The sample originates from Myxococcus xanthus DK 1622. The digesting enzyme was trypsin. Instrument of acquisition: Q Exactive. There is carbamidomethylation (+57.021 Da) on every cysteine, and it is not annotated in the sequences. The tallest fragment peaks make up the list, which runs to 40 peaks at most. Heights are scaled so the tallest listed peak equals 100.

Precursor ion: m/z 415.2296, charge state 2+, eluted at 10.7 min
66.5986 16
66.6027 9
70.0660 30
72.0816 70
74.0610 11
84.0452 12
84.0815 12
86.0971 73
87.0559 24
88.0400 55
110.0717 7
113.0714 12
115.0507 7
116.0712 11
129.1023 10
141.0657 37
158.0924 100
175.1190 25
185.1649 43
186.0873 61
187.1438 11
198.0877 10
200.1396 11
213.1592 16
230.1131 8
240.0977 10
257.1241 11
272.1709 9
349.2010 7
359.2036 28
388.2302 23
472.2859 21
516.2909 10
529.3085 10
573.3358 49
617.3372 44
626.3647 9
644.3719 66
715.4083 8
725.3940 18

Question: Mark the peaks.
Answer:
* 175.1190 = y1+
* 573.3358 = y5+
* 644.3719 = y6+
* 715.4083 = y7+
* 186.0873 = b2+
* 257.1241 = b3+
* 626.3647 = y6-H2O+
* 349.2010 = y7-H2O++
* 240.0977 = b3-NH3+
* 87.0559 = a1+
* 158.0924 = a2+
* 185.1649 = internal VI-CO
* 213.1592 = internal VI
* 72.0816 = immonium V
* 86.0971 = immonium L/I
* 88.0400 = immonium D

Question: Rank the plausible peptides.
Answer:
  NAADAVIR | 0.99

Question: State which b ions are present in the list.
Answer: b2 and b3.

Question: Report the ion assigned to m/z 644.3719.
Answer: That's y6+ at m/z 644.3719, in other words the last 6 residues (ADAVIR), charge 1+.

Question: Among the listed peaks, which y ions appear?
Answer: y1, y5, y6 and y7.

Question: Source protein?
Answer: Glutamate--tRNA ligase (gltX, Q1D8Y1), residues 146 to 153.